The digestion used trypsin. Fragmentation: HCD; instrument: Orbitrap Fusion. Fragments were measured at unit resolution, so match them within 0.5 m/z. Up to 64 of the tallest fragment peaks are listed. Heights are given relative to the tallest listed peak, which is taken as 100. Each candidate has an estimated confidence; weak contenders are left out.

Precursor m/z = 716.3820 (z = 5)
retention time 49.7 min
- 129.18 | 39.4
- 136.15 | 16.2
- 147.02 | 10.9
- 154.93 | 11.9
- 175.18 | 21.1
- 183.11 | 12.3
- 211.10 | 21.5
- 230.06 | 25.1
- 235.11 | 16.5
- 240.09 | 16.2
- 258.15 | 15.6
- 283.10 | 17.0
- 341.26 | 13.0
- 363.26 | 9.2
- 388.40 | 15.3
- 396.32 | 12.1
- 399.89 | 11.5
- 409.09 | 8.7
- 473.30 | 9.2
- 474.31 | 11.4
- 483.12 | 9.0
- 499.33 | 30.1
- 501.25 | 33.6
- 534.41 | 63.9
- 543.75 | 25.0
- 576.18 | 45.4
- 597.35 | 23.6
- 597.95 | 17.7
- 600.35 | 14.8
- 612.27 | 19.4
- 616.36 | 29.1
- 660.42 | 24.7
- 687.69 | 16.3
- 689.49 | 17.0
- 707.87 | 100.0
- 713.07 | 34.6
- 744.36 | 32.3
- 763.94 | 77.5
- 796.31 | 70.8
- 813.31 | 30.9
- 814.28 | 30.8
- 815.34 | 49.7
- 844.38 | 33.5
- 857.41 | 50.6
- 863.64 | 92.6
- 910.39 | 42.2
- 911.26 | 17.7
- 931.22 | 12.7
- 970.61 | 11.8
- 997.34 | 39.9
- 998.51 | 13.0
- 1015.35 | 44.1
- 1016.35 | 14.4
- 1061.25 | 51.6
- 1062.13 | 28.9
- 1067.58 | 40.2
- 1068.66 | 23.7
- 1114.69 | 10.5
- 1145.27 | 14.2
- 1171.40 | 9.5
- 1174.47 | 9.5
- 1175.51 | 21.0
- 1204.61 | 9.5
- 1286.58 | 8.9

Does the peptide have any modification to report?
No, none.

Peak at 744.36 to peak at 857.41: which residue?
The step is 113.05; leucine or isoleucine (L/I) has residue mass 113.08 and matches it.

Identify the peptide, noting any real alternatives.
* QESFTKEPTSGPPAPGKLPHISSHPLLQDLAAAR [firm, 99%]

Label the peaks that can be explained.
y1 175.18, y5 501.25, y6 616.36, y7 744.36, y8 857.41, y9 970.61, y10 1067.58, y10²⁺ 534.41, y11 1204.61, y16²⁺ 863.64, y20²⁺ 1061.25, y20³⁺ 707.87, y22²⁺ 1145.27, y22³⁺ 763.94, y23³⁺ 796.31, y25³⁺ 844.38, y27³⁺ 910.39, b2 258.15, b8²⁺ 474.31, b2-H2O 240.09, b5-NH3 576.18, b11-H2O 1174.47, b11-NH3 1175.51, a2 230.06, p-H2O⁵⁺ 713.07, y10 iso1 1068.66

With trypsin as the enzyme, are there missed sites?
2, namely after K6 and K17.

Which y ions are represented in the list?
y1, y5, y6, y7, y8, y9, y10, y11, y16, y20, y22, y23, y25 and y27.

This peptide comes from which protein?
Centrosomal protein of 170 kDa protein B (Cep170b, Q80U49), residues 860 to 893.